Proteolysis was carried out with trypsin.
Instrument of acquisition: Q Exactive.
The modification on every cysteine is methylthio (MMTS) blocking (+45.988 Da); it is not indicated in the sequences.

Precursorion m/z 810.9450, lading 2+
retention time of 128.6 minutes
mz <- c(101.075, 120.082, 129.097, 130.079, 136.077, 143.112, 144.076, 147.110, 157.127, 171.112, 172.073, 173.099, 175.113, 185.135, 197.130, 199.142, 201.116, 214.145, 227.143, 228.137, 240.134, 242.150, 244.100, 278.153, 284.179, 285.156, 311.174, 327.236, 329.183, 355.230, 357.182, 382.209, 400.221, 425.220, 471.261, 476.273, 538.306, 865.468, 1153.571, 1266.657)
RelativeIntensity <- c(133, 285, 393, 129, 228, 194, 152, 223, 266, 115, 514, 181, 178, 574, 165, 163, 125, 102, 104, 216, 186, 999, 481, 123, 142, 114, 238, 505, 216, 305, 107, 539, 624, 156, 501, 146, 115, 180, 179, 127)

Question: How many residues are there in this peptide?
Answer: The peptide is 15 residues long.

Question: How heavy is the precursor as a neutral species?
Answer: The m/z less the proton mass (1.00728), all multiplied by 2, is 1619.875 Da.

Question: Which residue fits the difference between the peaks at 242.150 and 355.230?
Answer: The difference is 113.080, which corresponds to leucine or isoleucine (L/I), residue mass 113.084.

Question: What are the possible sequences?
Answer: LAGLINSSPVMLFMK
Probability correct: 99%

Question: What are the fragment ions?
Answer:
120.082: F immonium
147.110: y1
242.150: b3
278.153: y2
327.236: a4
355.230: b4
425.220: y3
538.306: y4
865.468: y7
1153.571: y10
1266.657: y11

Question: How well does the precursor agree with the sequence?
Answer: Error -1.5 ppm vs. calculated m/z 810.9462.

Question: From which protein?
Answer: Thioredoxin domain-containing protein (KY290_016019, A0ABQ7VUB6), residues 290 to 304.